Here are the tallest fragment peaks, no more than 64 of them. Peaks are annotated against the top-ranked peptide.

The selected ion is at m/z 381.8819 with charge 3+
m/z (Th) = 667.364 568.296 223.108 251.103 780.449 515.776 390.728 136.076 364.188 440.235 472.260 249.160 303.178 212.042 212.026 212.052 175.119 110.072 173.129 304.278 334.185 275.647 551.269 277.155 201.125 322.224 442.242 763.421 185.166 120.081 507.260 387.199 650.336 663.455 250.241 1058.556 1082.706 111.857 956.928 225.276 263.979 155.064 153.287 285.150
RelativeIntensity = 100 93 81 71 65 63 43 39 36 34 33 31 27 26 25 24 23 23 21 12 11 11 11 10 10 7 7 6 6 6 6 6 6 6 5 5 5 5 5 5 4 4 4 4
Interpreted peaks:
175.119	y1 +R
303.178	y2 +Q
440.235	y3 +H
568.296	y4 +Q
667.364	y5 +V
334.185	y5^2
780.449	y6 +L
390.728	y6^2
472.260	y7^2 +Y
515.776	y8^2 +S
201.125	b2 +IS
364.188	b3 +Y
551.269	y4-NH3
650.336	y5-NH3
763.421	y6-NH3
507.260	y8-NH3^2
173.129	a2
223.108	int SY-CO
249.160	int YL-CO
251.103	int SY
277.155	int YL
110.072	Imm-H
136.076	Imm-Y
Putative peptide: ISYLVQHQR
How sure: 99%
Chemical formula: C51H82N16O14
Calculated monoisotopic mass: 1142.6196 Da
Bonds covered: 8 of 8
Protein match: Zinc finger protein with KRAB and SCAN domains 3 (ZKSCAN3, Q9BRR0)
Protein positions: 520-528
Organism: Homo sapiens
Precursor neutral mass: 1142.624 Da
Stretches of unproven order: none

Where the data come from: Organism: Homo sapiens. Experimental condition: strain: U2OS; material: cells; method: Q Exactive HF; fraction: F5. The protein sample was treated with trypsin for digestion. Fragmentation was done with HCD.